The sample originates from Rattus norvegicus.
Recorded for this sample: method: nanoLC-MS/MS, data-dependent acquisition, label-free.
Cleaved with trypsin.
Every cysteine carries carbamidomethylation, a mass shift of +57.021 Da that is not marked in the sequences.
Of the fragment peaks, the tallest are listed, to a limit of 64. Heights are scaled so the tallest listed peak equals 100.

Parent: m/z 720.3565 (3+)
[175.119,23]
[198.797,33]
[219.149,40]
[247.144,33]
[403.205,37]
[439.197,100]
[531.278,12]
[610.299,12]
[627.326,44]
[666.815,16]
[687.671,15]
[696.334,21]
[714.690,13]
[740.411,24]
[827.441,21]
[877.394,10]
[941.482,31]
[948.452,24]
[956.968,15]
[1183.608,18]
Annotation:
y1 +R 175.12
y5 627.33
y6 +L 740.41
y7 +S 827.44
y8 +N 941.48
y10 +LE 1183.61
y16^2 956.97
b2 +VF 247.14
b7 877.39
b7^2 439.20
b11^2 666.82
y5-NH3 610.30
y16-NH3^2 948.45
a2 219.15
parent-NH3^3 714.69
Best hit: VFVQHIDVLENSLGFTFR with a calcium ion in place of two protons (+37.947 Da); the site is not settled (0.40)
Measured neutral mass: 2158.048 Da